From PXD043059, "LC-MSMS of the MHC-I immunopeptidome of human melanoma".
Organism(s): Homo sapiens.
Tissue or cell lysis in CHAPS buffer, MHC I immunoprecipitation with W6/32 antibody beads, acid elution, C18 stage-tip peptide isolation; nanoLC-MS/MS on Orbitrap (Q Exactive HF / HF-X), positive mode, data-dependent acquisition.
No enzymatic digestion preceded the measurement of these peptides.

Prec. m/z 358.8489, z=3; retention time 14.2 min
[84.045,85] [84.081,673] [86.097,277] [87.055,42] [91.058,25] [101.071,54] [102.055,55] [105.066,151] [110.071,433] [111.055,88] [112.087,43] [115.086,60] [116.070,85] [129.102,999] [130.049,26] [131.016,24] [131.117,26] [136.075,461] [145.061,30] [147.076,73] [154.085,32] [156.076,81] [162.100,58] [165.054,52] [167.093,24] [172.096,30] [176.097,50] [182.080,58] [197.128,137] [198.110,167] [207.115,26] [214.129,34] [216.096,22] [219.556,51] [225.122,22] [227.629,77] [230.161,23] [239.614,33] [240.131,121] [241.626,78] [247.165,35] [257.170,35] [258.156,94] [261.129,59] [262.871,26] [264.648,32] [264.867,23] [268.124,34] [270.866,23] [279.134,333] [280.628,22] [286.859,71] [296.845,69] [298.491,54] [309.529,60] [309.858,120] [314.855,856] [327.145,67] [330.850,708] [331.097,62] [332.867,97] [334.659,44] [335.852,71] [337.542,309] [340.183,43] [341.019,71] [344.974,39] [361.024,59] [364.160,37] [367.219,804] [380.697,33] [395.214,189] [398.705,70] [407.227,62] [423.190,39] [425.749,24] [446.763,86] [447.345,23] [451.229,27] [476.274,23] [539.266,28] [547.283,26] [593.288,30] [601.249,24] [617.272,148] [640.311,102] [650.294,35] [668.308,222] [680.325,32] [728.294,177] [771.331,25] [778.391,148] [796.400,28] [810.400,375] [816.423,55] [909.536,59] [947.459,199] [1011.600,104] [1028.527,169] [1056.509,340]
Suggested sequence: RTHSGEKPY
Match probability: 99%
Modifications: none; Precursor mass error: -0.5 ppm; Matched intensity: 36%; Cleavages seen: 7 of 8; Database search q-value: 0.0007; Order not fixed by the main ion series: R1-T2
What each peak is: y1 182.080 | y2 279.134 | y3 407.227 | y5 593.288 | y6 680.325 | b2 258.156 | b3 395.214 | b3²⁺ 198.110 | b4²⁺ 241.626 | b5 539.266 | b6 668.308 | b6²⁺ 334.659 | b7 796.400 | b7²⁺ 398.705 | b5-H2O²⁺ 261.129 | b6-H2O 650.294 | b7-H2O 778.391 | a2 230.161 | a3 367.219 | a6 640.311 | immonium E-H2O 84.045 | immonium K-NH3 84.081 | immonium E 102.055 | immonium H 110.071 | immonium R-NH3 112.087 | immonium Y 136.075